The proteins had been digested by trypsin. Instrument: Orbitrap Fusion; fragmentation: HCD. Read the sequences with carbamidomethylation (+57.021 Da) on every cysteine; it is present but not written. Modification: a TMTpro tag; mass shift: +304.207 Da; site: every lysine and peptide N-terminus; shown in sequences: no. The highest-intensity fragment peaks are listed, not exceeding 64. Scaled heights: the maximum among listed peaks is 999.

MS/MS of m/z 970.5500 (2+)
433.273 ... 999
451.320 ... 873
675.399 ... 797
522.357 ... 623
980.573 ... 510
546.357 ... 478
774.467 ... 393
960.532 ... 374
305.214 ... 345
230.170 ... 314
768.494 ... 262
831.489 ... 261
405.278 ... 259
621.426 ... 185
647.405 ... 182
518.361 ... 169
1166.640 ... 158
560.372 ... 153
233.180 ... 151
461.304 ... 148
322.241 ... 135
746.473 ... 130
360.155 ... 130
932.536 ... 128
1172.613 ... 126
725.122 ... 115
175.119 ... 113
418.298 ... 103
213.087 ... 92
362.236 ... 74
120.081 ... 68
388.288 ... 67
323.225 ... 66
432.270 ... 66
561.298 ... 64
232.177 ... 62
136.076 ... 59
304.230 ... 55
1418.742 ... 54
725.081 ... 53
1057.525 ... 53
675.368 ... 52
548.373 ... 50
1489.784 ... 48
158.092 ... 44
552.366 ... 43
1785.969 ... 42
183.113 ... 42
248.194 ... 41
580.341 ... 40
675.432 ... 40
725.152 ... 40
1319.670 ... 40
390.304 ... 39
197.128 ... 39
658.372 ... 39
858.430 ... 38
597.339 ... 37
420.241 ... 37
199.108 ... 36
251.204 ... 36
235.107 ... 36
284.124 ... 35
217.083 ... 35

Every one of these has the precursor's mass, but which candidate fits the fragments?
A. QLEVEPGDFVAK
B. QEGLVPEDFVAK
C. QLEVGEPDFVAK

Answer: C
b and y ions matched to peaks: 13 for A, 10 for B and 16 for C.

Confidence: high
Peak labels:
mz,ion
433.273,b1
451.320,y1
675.399,b3
522.357,y2
980.573,y6
546.357,b2
774.467,b4
960.532,b6
305.214,intact tag
768.494,y4
831.489,b5
405.278,a1
621.426,y3
647.405,a3
518.361,a2
1166.640,y8
746.473,a4
360.155,int PDF
932.536,a6
1172.613,b8
213.087,int PD
120.081,F immonium
1418.742,b10
1489.784,b11
1319.670,b9
658.372,b3-NH3
284.124,int GEP